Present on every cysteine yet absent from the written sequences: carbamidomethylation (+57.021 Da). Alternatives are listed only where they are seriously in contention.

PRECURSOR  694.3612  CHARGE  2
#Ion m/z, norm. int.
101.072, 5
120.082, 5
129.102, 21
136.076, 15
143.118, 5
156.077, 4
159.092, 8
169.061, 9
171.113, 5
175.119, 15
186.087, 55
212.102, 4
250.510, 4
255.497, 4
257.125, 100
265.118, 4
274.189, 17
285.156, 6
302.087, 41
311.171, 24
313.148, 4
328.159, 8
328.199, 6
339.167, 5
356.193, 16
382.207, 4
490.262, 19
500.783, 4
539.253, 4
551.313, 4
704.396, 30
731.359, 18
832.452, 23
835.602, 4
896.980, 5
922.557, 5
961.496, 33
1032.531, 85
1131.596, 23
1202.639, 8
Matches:
  ANAVAEQTLSEVR, probability 99%
Chemical formula: C57H98N18O22 | Error: -1.8 ppm | Bonds covered: 9 of 12 | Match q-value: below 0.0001
Labelled peaks:
y1	175.119
y2	274.189
y4	490.262
y6	704.396
y7	832.452
y8	961.496
y9	1032.531
y10	1131.596
y11	1202.639
b2	186.087
b3	257.125
b4	356.193
b2-NH3	169.061
b4-NH3	339.167
a4	328.199
internal-AV-CO	143.118
internal-AV	171.113
internal-NAV	285.156
Imm-Q	101.072

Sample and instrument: Sample conditions: organism: Liquorilactobacillus hordei; strain: TMW 1.1822; material: whole culture cells; treatment: none (single culture); time: 10 hour; medium: water kefir medium. Proteins were digested with trypsin. How were the spectra acquired? On Q Exactive HF, using HCD.